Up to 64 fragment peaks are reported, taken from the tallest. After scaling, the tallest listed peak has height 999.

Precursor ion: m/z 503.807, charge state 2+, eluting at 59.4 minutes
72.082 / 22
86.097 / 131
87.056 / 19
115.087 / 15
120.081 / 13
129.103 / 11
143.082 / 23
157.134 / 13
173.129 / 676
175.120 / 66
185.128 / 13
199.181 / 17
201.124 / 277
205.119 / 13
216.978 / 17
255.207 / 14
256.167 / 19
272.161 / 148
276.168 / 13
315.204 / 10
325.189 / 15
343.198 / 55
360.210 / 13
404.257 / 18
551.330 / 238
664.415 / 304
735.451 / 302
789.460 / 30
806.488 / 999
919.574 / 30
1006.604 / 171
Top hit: SIAALFTKR
Match confidence: almost certain
Modified residues: none | Elemental formula: C46H79N13O12 | Explained intensity: 96% | Backbone bonds with an ion: 6 of 8 | Organism: Homo sapiens | Residues the ladder does not order: F6-K8
Fragment assignments: {"175.12": "y1", "551.33": "y4", "276.17": "y4 2+", "664.42": "y5", "735.45": "y6", "806.49": "y7", "919.57": "y8", "201.12": "b2", "272.16": "b3", "343.20": "b4", "789.46": "y7-NH3", "325.19": "b4-H2O", "173.13": "a2", "315.20": "a4", "1006.60": "parent", "115.09": "internal AA-CO", "143.08": "internal AA", "157.13": "internal IA-CO", "185.13": "internal IA", "256.17": "internal IAA", "86.10": "Imm-L/I", "120.08": "Imm-F"}

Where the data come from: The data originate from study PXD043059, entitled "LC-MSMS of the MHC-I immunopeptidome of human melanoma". Species of origin: Homo sapiens. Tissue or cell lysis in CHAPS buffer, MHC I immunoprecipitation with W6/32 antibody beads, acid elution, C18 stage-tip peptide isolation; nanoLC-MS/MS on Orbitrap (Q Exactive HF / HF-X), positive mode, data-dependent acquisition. Which protease was used? None; the peptides were measured undigested.